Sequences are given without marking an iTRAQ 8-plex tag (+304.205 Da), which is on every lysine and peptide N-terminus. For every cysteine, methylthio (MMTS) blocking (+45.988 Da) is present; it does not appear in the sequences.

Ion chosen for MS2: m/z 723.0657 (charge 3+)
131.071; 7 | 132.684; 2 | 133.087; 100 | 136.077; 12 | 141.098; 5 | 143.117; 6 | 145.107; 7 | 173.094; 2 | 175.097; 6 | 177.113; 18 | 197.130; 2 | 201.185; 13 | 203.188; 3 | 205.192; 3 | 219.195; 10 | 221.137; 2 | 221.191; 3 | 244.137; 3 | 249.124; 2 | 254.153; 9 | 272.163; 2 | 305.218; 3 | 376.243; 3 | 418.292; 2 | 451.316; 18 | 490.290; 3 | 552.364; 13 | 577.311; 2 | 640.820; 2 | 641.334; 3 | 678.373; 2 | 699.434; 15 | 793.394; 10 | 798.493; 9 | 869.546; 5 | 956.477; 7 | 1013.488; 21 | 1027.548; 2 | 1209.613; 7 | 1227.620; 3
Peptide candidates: {"ANSTDYGLTAAVFTK": "confident"}
Calculated mass: 2166.1782 Da
Error: -1.4 ppm
Share of listed intensity explained: 37%
Backbone bonds with an ion: 12 of 14
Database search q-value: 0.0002
Protein's organism: Homo sapiens
Residues the ladder does not order: S3-T4, L8-T9
Ions assigned: {"451.316": "y1", "552.364": "y2", "699.434": "y3", "798.493": "y4", "869.546": "y5", "376.243": "b1", "490.290": "b2", "678.373": "b4", "793.394": "b5", "956.477": "b6", "1013.488": "b7", "1227.620": "b9", "1209.613": "b9-H2O", "136.077": "immonium Y"}

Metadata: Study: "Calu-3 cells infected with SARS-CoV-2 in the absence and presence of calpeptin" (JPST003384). Sample source (organism): Homo sapiens. Sample details: strain: Calu-3; material: cells. Protease used: trypsin. The instrument in this experiment was TripleTOF 5600.